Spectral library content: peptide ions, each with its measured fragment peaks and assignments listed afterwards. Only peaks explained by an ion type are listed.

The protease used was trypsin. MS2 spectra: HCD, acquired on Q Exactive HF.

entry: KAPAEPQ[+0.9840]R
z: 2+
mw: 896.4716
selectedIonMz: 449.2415
mz_array: [70.0657, 84.0812, 101.1076, 102.0552, 141.1022, 169.0970, 175.1183, 182.1285, 200.1389, 298.1392, 349.6755, 384.1870, 401.2135, 530.2524, 601.2941, 698.3451, 769.3849]
intensity_array: [58, 100, 9, 3, 4, 11, 14, 5, 11, 5, 63, 4, 25, 5, 16, 66, 16]
label: ["P immonium", "K-NH3 immonium", "a1", "E immonium", "int(AP-CO)", "int(AP)", "y1", "b2-H2O", "b2", "int(PAE)", "y6++", "y3-NH3", "y3", "y4", "y5", "y6", "y7"]
Chance of being right: 98%